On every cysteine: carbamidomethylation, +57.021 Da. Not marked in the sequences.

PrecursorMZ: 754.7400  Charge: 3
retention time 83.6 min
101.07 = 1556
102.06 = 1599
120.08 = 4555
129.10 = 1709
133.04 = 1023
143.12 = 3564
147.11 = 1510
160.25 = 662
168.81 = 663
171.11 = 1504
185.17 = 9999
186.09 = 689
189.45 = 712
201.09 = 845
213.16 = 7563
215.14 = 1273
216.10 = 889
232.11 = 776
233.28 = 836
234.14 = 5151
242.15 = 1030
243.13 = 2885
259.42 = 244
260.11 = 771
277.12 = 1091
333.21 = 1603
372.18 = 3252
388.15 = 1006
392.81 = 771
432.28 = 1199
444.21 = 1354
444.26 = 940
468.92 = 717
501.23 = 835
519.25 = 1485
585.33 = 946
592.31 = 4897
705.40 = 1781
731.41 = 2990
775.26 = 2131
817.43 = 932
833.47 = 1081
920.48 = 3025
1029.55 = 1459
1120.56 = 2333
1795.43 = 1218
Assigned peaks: 147.11 -> y1 +K, 234.14 -> y2 +S, 333.21 -> y3 +V, 432.28 -> y4 +V, 592.31 -> y5 +C, 705.40 -> y6 +L, 833.47 -> y7 +Q, 920.48 -> y8 +S, 1120.56 -> y10 +EA, 213.16 -> b2 +VI, 731.41 -> b6, 1029.55 -> b9 +LQG, 129.10 -> y1-H2O, 185.17 -> a2, 143.12 -> internal GI-CO, 171.11 -> internal GI, 186.09 -> internal QG, 201.09 -> internal EA, 215.14 -> internal LE-CO, 216.10 -> internal SQ, 232.11 -> internal CV-CO, 242.15 -> internal LQ, 243.13 -> internal LE, 260.11 -> internal CV, 277.12 -> internal EF, 372.18 -> internal LEE, 519.25 -> internal LEEF, 101.07 -> Imm-Q, 102.06 -> Imm-E, 120.08 -> Imm-F, 133.04 -> Imm-C(cam)
Suggested sequence: VILEEFLQGIEASQLCVVSK
Probability: 99%
Not ruled out: none found
PTMs: only the fixed ones | Elemental formula: C101H168N24O32S | Monoisotopic mass: 2261.1977 Da | Error: +0.2 ppm | Share of listed intensity explained: 84% | From protein: Phosphoribosylamine--glycine ligase (purD, A0A0B7GZP3) | Order taken from the database: V1-I2, L3-F6, L7-G9, E11-A12

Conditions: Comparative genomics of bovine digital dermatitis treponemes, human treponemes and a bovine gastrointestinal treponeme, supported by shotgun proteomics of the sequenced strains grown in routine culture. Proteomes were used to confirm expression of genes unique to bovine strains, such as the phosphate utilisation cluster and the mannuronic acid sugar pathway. Sample conditions: material: cell pellet. Cleaved with trypsin. Data were collected on Q Exactive.